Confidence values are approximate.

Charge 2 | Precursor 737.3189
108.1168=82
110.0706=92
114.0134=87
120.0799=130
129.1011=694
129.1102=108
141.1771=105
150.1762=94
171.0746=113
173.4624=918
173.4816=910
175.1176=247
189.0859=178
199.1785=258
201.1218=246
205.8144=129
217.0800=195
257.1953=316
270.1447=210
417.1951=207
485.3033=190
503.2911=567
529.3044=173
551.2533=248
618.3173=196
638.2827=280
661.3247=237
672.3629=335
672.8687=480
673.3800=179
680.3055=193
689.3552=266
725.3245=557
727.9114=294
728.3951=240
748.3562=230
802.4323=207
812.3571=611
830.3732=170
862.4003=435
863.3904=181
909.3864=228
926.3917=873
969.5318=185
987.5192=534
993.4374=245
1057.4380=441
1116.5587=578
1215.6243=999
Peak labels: 175.1176 y1 +R, 551.2533 y5, 638.2827 y6 +S, 725.3245 y7 +S, 812.3571 y8 +S, 926.3917 y9 +N, 1057.4380 y10 +M, 201.1218 b2 +LS, 417.1951 b4 +SE, 661.3247 y7-CH4SO, 748.3562 y8-CH4SO, 862.4003 y9-CH4SO, 909.3864 y9-NH3, 993.4374 y10-CH4SO, 270.1447 b3-H2O
Assignment: LSSEMNSSSASM(+15.99)AR, secure, 99%
Chemical formula: C55H96N18O25S2
Explained intensity: 34%
Bonds covered: 8 of 13
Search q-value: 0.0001
Observed mass: 1472.623 Da
Residues the ladder does not order: L1-S2, S3-E4, A10-A13
Another precursor seems to contribute: KKVEGQLADLQSR [z=2] - 257.1953 b2, 485.3033 b4, 503.2911 y4, 618.3173 y5, 689.3552 y6, 802.4323 y7, 969.5318 b9, 987.5192 y9, 1116.5587 y10, 1215.6243 y11

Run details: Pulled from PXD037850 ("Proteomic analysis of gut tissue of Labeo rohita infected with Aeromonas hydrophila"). The sample was sourced from Labeo rohita. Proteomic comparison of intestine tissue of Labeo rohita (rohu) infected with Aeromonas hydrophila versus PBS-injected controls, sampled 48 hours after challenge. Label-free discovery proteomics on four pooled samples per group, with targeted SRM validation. Experimental condition: material: intestine tissue; treatment: vehicle (PBS injection); time: 48 hours post infection. Cleavage enzyme: trypsin. Instrument used: Orbitrap Fusion. Fragmentation used: HCD.